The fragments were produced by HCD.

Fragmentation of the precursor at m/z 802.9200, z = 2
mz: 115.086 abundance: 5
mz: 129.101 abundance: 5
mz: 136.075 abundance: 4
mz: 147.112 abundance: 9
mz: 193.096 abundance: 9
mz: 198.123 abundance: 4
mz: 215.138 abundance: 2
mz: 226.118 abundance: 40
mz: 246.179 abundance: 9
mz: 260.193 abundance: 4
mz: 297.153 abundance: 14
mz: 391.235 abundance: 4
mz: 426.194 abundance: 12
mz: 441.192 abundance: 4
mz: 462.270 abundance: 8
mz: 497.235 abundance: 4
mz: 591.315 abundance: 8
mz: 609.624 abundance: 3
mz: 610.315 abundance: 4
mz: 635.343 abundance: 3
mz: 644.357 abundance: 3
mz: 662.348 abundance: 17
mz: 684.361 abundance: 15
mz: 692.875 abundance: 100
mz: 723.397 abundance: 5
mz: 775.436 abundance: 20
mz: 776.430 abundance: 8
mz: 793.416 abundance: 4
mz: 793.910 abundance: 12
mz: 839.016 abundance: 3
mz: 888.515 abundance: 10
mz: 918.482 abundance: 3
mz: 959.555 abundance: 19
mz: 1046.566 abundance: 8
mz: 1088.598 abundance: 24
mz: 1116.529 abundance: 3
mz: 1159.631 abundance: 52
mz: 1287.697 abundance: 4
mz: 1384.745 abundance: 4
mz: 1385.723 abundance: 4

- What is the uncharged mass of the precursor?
  1603.825 Da, calculated as (m/z − 1.00728) × 2.

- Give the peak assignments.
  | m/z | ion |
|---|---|
| 147.112 | y1 +K |
| 260.193 | y2 +L |
| 391.235 | y3 +M |
| 462.270 | y4 +A |
| 591.315 | y5 +E |
| 662.348 | y6 +A |
| 775.436 | y7 +L |
| 888.515 | y8 +L |
| 959.555 | y9 +A |
| 1088.598 | y10 +E |
| 1159.631 | y11 +A |
| 1287.697 | y12 +Q |
| 644.357 | y12 2+ |
| 1384.745 | y13 +P |
| 692.875 | y13 2+ |
| 129.101 | y1-H2O |
| 635.343 | y12-H2O 2+ |
| 684.361 | y13-NH3 2+ |
| 193.096 | a2 |
| 793.910 | precursor-H2O 2+ |
| 198.123 | int PQ-CO |
| 226.118 | int PQ |
| 297.153 | int PQA |
| 426.194 | int PQAE |
| 497.235 | int PQAEA |
| 610.315 | int PQAEAL |
| 136.075 | Imm-Y |

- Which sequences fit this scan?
  - GYPQAEALLAEAMLK - very high, 99%

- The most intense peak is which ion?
  The identity of the m/z 692.875 peak is y13 2+: the last 13 residues (PQAEALLAEAMLK), charge 2+.

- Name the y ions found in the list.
  y1, y2, y3, y4, y5, y6, y7, y8, y9, y10, y11, y12 and y13.

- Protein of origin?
  Endophilin-A1 (SH3GL2, Q99962), residues 85 to 99.